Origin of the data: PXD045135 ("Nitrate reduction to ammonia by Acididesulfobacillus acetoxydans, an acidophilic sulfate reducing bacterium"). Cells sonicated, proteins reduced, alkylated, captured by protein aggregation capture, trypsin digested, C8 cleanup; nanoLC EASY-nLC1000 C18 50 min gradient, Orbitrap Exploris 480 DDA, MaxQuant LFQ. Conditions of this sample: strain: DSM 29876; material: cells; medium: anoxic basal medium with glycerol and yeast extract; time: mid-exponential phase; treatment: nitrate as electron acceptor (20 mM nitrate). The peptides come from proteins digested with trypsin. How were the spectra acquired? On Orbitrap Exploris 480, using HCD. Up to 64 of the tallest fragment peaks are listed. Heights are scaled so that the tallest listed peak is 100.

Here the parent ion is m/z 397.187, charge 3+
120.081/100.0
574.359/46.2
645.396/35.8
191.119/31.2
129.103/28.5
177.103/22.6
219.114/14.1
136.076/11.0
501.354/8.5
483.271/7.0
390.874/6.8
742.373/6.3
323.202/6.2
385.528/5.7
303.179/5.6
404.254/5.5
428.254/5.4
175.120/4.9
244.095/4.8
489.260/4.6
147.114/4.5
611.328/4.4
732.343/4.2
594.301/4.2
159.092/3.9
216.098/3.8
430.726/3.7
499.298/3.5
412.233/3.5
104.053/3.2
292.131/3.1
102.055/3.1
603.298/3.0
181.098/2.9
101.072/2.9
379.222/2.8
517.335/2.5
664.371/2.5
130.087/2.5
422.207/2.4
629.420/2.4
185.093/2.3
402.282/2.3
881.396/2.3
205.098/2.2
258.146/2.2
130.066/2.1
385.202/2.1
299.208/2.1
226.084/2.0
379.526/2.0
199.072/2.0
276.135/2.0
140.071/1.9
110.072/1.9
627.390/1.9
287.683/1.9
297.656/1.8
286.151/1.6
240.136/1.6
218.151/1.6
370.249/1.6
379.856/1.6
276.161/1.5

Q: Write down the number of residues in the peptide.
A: Residue count: 11.

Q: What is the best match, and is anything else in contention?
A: GFNEMQAGHAK (99%)

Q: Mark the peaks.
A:
147.11,y1+
218.15,y2+
412.23,y4+
483.27,y5+
611.33,y6+
742.37,y7+
205.10,b2+
129.10,y1-H2O+
130.09,y1-NH3+
594.30,y6-NH3+
297.66,y6-NH3++
177.10,a2+
101.07,imm. Q
102.06,imm. E
104.05,imm. M
110.07,imm. H
120.08,imm. F

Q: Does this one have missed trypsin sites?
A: Count: 0.

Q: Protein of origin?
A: Periplasmic oligopeptide-binding protein (DEACI_1014, A0A8S0WWL1), residues 162 to 172.